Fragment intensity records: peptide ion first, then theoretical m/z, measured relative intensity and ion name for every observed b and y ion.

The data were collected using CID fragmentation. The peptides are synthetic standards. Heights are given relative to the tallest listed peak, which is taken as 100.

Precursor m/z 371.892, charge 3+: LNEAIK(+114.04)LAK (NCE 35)
147.11/20 = y1+
166.12/2 = y3++
218.15/37 = y2+
228.13/25 = b2+
287.19/53 = y4++
331.23/63 = y3+
343.73/23 = y5++
357.18/25 = b3+
379.25/5 = y6++
392.22/4 = b6++
428.21/38 = b4+
443.77/25 = y7++
448.76/4 = b7++
484.28/3 = b8++
500.79/100 = y8++
541.30/27 = b5+
573.37/31 = y4+
686.46/4 = y5+
757.49/5 = y6+
783.44/4 = b6+

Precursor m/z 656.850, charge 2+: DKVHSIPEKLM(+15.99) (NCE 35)
244.13/4 = b2+
279.14/7 = y2+
343.20/8 = b3+
407.23/7 = y3+
453.74/1 = b8++
480.26/19 = b4+
485.75/16 = y8++
517.79/5 = b9++
535.29/10 = y9++
536.27/3 = y4+
567.29/12 = b5+
574.33/23 = b10++
599.34/36 = y10++
633.33/100 = y5+
680.37/45 = b6+
746.41/19 = y6+
833.44/33 = y7+
906.47/8 = b8+
970.50/30 = y8+
1034.56/8 = b9+
1069.57/5 = y9+
1147.65/5 = b10+

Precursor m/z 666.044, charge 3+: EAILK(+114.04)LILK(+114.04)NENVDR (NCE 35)
201.09/3 = b2+
290.15/13 = y2+
314.17/7 = b3+
316.65/1 = y5++
373.68/4 = y6++
389.21/15 = y3+
427.26/3 = b4+
448.28/2 = b7++
494.74/93 = y7++
503.26/43 = y4+
504.83/2 = b8++
551.29/100 = y8++
607.83/82 = y9++
625.90/11 = b9++
632.30/26 = y5+
669.39/2 = b5+
682.92/4 = b10++
746.34/72 = y6+
747.44/31 = b11++
782.48/7 = b6+
785.44/54 = y11++
804.46/9 = b12++
841.98/98 = y12++
853.99/6 = b13++
895.56/14 = b7+
898.52/46 = y13++
911.51/8 = b14++
934.04/8 = y14++
988.48/14 = y7+
1008.65/11 = b8+
1101.56/10 = y8+
1214.65/1 = y9+

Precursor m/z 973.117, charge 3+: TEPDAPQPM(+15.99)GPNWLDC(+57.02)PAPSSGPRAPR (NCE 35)
514.21/6 = b5+
546.80/3 = y11++
626.81/12 = y12++
739.33/6 = b7+
740.42/3 = y7+
890.93/15 = y16++
939.46/6 = y17++
1090.01/58 = y20++
1202.57/100 = y22++
1238.09/12 = y23++
1252.62/3 = y12+
1344.13/45 = y25++

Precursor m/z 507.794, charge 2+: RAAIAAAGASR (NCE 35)
175.12/25 = y1+
228.15/6 = b2+
262.15/3 = y2+
277.67/1 = b6++
299.18/9 = b3+
313.19/8 = b7++
333.19/4 = y3+
341.70/11 = b8++
377.22/2 = b9++
390.21/11 = y4+
394.22/1 = y9++
412.27/13 = b4+
420.74/3 = b10++
429.74/2 = y10++
461.25/13 = y5+
483.30/31 = b5+
532.28/20 = y6+
554.34/34 = b6+
603.32/43 = y7+
625.38/35 = b7+
682.40/44 = b8+
716.40/21 = y8+
753.44/61 = b9+
787.44/54 = y9+
840.47/53 = b10+
858.48/100 = y10+

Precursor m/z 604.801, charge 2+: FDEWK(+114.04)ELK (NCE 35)
260.20/37 = y2+
263.10/63 = b2+
316.19/7 = y4++
389.24/42 = y3+
392.15/36 = b3+
409.23/4 = y5++
473.75/27 = y6++
475.21/2 = b6++
531.27/30 = y7++
531.75/13 = b7++
578.22/34 = b4+
631.38/100 = y4+
817.46/95 = y5+
820.36/42 = b5+
946.50/87 = y6+
949.41/48 = b6+
1061.53/21 = y7+
1062.49/80 = b7+

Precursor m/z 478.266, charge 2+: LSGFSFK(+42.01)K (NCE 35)
147.11/4 = y1+
201.12/26 = b2+
258.14/3 = b3+
317.22/4 = y2+
378.21/9 = y6++
405.21/10 = b4+
421.72/8 = y7++
464.29/12 = y3+
492.25/2 = b5+
551.32/41 = y4+
639.31/1 = b6+
698.39/13 = y5+
755.41/100 = y6+
809.42/10 = b7+
842.44/32 = y7+

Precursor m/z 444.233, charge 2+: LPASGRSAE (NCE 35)
211.14/8 = b2+
282.18/3 = b3+
339.16/3 = y7++
369.21/2 = b4+
370.71/4 = b8++
387.69/100 = y8++
426.23/6 = b5+
462.23/1 = y4+
519.25/5 = y5+
606.28/12 = y6+
677.32/24 = y7+
740.40/2 = b8+
774.37/6 = y8+

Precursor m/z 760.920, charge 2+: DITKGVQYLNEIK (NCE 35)
229.12/1 = b2+
260.20/6 = y2+
330.17/4 = b3+
371.71/4 = b7++
389.24/1 = y3+
453.24/1 = b8++
458.26/2 = b4+
503.28/11 = y4+
515.28/4 = b5+
566.80/1 = b10++
596.34/19 = y10++
614.35/11 = b6+
616.37/9 = y5+
631.32/11 = b11++
646.86/57 = y11++
703.41/27 = y12++
742.41/10 = b7+
779.43/18 = y6+
905.47/5 = b8+
907.49/25 = y7+
1006.56/13 = y8+
1018.56/8 = b9+
1063.58/100 = y9+
1132.60/3 = b10+
1191.67/8 = y10+
1261.64/14 = b11+
1292.72/6 = y11+
1374.73/7 = b12+

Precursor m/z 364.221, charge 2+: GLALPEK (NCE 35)
147.11/14 = y1+
171.11/32 = b2+
242.15/11 = b3+
243.65/9 = y4++
276.16/2 = y2+
279.17/46 = y5++
335.71/46 = y6++
355.23/93 = b4+
373.21/19 = y3+
452.29/1 = b5+
486.29/16 = y4+
557.33/100 = y5+
581.33/16 = b6+
670.41/2 = y6+

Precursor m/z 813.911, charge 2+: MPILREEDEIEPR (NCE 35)
272.17/31 = y2+
342.18/3 = b3+
401.21/1 = y3+
455.27/1 = b4+
514.30/15 = y4+
557.27/2 = b9++
611.37/6 = b5+
643.34/88 = y5+
699.86/7 = y11++
740.41/7 = b6+
748.39/3 = y12++
758.37/10 = y6+
869.45/10 = b7+
887.41/5 = y7+
984.48/100 = b8+
1016.45/6 = y8+
1113.52/17 = b9+
1226.61/5 = b10+
1355.65/63 = b11+
1452.70/1 = b12+